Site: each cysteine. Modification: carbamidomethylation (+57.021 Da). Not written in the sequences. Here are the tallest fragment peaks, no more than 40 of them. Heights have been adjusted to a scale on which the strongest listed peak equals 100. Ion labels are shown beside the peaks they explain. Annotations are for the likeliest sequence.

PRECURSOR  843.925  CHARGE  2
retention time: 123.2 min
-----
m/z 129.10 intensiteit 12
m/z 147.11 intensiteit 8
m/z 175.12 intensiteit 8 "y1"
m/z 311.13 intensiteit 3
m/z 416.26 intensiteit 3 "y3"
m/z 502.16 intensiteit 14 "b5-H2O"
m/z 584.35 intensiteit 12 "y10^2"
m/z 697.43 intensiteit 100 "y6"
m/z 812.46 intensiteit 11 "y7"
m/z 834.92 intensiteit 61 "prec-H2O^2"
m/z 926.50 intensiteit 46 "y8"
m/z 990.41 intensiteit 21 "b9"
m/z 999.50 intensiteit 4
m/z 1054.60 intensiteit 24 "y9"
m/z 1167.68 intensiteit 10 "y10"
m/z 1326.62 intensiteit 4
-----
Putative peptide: ESGMDLKNDPLALQR (prob. 99%)
PTMs: none; Chemical formula: C70H119N21O25S; Backbone bonds with an ion: 7 of 14; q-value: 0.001; From protein: Chaperone protein DnaK (dnaK, Q88DU2); Residues: 247-261; Order not shown by the fragments: E1-D5, P10-A12, L13-Q14

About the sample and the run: Sample species: Pseudomonas putida KT2440. Sample details: strain: PaW85 (KT2440 isogenic); material: whole cells; genotype: wild type; medium: M9 glucose + casamino acids; time: mid-log phase. Digestion: trypsin. Mass spectrometer used: LTQ Orbitrap XL.